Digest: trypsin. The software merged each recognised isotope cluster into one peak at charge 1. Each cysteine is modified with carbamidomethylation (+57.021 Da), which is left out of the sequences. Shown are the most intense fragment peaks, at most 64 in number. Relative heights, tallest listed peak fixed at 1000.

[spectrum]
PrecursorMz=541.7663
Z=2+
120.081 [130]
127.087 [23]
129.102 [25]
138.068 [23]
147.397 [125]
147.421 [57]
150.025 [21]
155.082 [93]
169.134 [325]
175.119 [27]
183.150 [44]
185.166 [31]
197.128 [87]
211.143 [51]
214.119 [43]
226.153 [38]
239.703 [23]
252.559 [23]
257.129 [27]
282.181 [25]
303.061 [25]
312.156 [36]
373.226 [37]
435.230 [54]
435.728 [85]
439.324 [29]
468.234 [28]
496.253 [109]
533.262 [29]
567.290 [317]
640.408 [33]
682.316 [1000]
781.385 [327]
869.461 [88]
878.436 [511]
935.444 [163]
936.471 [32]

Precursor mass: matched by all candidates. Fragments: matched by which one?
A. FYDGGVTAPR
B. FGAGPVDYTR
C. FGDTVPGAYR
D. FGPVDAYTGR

Chosen: D (FGPVDAYTGR). b and y ion matches: 3 for A, 4 for B, 4 for C and 7 for D.

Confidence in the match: 0.99
Assignments:
immonium F: 120.08
GP-CO internal: 127.09
GP internal: 155.08
PV-CO internal: 169.13
y_1: 175.12
PV internal: 197.13
PVD internal: 312.16
y_9 2+: 468.23
y_4: 496.25
y_5: 567.29
y_6: 682.32
y_7: 781.39
y_8: 878.44